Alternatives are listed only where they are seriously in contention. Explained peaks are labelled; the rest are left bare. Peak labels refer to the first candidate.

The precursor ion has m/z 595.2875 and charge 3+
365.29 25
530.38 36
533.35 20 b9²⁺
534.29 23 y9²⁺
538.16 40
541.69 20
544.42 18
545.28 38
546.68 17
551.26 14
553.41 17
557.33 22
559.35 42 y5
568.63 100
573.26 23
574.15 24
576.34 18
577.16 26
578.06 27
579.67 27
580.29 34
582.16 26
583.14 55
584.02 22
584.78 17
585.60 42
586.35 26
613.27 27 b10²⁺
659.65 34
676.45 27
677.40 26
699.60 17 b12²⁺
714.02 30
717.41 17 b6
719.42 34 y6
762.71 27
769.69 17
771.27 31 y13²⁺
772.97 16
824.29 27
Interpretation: [Carbamidomethyl]-GEMKITYGQC[Carbamidomethyl]GDVLR
Match probability: 0.15
Other contenders: GE[Carbamidomethyl]MKITYGQC[Carbamidomethyl]GDVLR (confidence 0.10); GEMK[Carbamidomethyl]ITYGQC[Carbamidomethyl]GDVLR (confidence 0.10); GEM[Carbamidomethyl]KITYGQC[Carbamidomethyl]GDVLR (confidence 0.05)
Positional isomers that this scan does not fully resolve.

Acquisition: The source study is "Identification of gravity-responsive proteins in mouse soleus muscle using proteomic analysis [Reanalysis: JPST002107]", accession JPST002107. Sample source (organism): Mus musculus. Sample details: strain: C57BL/6J; material: soleus muscle; treatment: hindlimb unloading. Peptides were produced with trypsin as the protease. Spectrometer: LTQ Orbitrap Elite. Fragment m/z values are accurate only to about 0.5.